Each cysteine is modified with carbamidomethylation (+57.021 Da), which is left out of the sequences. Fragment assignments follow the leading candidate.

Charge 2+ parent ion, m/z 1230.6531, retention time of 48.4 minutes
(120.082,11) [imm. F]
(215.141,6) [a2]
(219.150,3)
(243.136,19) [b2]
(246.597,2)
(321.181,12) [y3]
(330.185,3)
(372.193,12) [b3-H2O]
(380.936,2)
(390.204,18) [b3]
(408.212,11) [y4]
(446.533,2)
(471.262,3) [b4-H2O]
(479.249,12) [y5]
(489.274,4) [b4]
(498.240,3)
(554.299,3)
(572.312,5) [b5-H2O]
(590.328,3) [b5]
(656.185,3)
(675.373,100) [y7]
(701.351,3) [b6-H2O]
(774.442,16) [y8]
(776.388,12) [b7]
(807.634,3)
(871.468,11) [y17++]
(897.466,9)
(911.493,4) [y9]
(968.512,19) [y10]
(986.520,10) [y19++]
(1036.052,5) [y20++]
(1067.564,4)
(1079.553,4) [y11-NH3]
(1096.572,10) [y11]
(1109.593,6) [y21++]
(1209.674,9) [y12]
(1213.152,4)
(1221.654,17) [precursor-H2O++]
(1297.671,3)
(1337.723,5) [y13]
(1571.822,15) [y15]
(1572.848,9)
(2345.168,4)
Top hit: EIFVTEGLSFQLQGHVPVASSSK (99%)
PTMs: none
Elemental formula: C111H174N28O35
Calculated monoisotopic mass: 2459.2696 Da
Explained intensity: 86%
Bonds covered: 17 of 22
From protein: Apoptosis facilitator Bcl-2-like protein 14 (BCL2L14, Q9BZR8)
Observed mass: 2459.292 Da

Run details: The sample is from Homo sapiens. Proteins were proteolysed with trypsin. Fragmentation technique: HCD.